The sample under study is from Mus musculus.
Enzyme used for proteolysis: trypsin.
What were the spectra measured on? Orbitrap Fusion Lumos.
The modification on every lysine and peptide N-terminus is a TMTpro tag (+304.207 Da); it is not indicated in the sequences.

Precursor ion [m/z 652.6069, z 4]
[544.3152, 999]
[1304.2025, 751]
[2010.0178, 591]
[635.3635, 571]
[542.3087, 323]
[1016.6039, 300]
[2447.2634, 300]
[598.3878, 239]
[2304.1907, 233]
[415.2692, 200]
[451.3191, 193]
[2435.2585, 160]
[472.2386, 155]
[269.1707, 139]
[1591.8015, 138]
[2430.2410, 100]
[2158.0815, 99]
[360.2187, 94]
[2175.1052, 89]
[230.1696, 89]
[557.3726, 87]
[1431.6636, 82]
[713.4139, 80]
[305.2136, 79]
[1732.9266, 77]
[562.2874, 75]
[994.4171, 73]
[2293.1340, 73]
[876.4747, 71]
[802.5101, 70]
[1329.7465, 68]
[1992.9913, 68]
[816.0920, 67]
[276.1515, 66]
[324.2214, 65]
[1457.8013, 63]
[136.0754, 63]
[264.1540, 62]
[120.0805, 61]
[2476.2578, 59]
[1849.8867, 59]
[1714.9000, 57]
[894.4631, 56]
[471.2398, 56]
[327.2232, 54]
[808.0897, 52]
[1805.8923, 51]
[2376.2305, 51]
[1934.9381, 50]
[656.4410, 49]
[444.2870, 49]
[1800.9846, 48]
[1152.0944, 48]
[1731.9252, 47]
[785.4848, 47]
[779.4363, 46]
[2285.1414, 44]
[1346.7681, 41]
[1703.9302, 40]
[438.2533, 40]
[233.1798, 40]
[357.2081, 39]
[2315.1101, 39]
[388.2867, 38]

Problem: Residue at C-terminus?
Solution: Lysine, i.e. K.

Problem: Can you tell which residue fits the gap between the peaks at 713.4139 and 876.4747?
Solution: The gap comes to 163.0608. The residue that fits is tyrosine (Y), residue mass 163.0633.

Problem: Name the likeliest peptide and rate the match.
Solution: RLVEVDSSRQQEYDFK, confident

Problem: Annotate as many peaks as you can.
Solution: imm(F) 120.08, imm(Y) 136.08, intact tag 305.21, y3++ 357.21, y1 451.32, b2-NH3 557.37, y2 598.39, b3-NH3 656.44, y3 713.41, b4-NH3 785.48, b4 802.51, y4 876.47, b6 1016.60, precursor++ 1304.20, b9-NH3 1329.75, b9 1346.77, b10-NH3 1457.80, y10 1591.80, a12 1703.93, b12-NH3 1714.90, b12 1731.93, b12 13C 1732.93, y12 1805.89, y13 1934.94, b14-NH3 1992.99, b14 2010.02